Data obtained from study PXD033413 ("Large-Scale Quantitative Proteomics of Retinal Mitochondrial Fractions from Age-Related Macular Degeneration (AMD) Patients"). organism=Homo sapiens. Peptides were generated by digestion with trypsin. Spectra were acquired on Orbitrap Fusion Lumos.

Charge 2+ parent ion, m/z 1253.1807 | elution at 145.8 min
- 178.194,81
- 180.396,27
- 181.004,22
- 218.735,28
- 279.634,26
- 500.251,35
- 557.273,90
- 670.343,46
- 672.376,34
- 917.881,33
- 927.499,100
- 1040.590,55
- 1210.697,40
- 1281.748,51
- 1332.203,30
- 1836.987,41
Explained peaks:
672.376  y5+
927.499  y8+ +GPT
1040.590  y9+ +I
1210.697  y11+ +GI
1281.748  y12+ +A
500.251  b5+
557.273  b6+ +G
670.343  b7+ +L
Best match: [-18.0106]-EAGLFGLVNNAGVAGIIGPTPWLTR (0.30)
Precursor neutral mass: 2504.347 Da